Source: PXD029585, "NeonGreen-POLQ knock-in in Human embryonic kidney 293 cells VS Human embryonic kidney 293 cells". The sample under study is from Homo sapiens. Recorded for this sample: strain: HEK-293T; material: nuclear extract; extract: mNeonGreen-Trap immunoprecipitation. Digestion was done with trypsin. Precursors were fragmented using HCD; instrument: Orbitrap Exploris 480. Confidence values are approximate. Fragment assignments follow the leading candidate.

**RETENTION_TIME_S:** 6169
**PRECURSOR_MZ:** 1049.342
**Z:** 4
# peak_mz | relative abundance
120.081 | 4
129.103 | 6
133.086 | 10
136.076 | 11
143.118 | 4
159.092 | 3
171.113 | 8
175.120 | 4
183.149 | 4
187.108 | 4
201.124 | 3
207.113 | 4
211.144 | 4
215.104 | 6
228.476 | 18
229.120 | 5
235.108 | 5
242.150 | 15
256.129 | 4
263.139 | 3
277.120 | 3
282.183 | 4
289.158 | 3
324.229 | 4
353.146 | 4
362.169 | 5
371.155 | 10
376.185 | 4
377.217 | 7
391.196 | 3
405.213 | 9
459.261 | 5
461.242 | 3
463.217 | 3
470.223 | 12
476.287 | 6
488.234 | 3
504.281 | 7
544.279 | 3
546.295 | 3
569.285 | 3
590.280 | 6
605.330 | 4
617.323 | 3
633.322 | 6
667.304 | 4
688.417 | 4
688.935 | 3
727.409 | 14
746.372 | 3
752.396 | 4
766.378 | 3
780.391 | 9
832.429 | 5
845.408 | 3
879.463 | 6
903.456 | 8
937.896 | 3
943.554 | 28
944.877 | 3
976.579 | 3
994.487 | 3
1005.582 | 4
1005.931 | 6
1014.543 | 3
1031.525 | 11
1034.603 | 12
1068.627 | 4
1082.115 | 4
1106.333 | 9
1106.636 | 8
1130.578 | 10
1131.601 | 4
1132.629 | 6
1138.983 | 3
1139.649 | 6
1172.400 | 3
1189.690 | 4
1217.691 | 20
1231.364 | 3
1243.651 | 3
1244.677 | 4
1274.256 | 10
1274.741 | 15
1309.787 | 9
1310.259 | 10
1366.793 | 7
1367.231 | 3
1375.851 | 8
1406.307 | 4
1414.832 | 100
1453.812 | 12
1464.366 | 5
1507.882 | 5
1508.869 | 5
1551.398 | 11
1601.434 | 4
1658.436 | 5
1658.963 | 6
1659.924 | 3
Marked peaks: 175.120 = y1+ +R; 289.158 = y2+ +N; 546.295 = y4+ +EK; 832.429 = y7+ +SQA; 903.456 = y8+ +A; 1031.525 = y9+ +Q; 1130.578 = y10+ +V; 1243.651 = y11+ +I; 1453.812 = y13+ +PI; 727.409 = y13++; 1082.115 = y20++; 1132.629 = y21++ +T; 1217.691 = y23++ +GL; 1274.256 = y24++ +I; 1414.832 = y27++ +PLA; 943.554 = y27+++; 1464.366 = y28++ +V; 976.579 = y28+++; 1507.882 = y29++ +S; 1005.582 = y29+++; 1551.398 = y30++ +S; 1034.603 = y30+++; 1658.436 = y32++ +DV; 1138.983 = y33+++ +V; 171.113 = b2+ +GI; 242.150 = b3+ +A; 405.213 = b4+ +Y; 504.281 = b5+ +V; 633.322 = b6+ +E; 780.391 = b7+ +F; 879.463 = b8+ +V; 994.487 = b9+ +D; 1406.307 = y27-NH3++; 143.118 = a2+; 377.217 = a4+; 476.287 = a5+; 605.330 = a6+; 752.396 = a7+; 183.149 = int(PL-CO); 187.108 = int(VS); 201.124 = int(VE-CO); 207.113 = int(AY-CO); 211.144 = int(PL); 215.104 = int(VD); 229.120 = int(VE); 235.108 = int(AY); 263.139 = int(YV); 277.120 = int(EF); 282.183 = int(PLA); 324.229 = int(PII); 362.169 = int(FVD); 376.185 = int(VEF); 461.242 = int(FVDV); 463.217 = int(AYVE); 120.081 = imm. F; 136.076 = imm. Y
Best match: GIAYVEFVDVSSVPLAIGLTGQRVLGVPIIVQASQAEKNR
Match confidence: 0.99
Calculated monoisotopic mass: 4193.3212 Da | Share of listed intensity explained: 65% | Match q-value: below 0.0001 | Source protein: RNA-binding protein 39 (RBM39, Q14498) | Location: 195-234 | Protein's organism: Homo sapiens | Observed mass: 4193.339 Da | Order taken from the database: G1-I2, P14-A16, G18-L19, G21-V27, P28-I29, S34-A36, E37-K38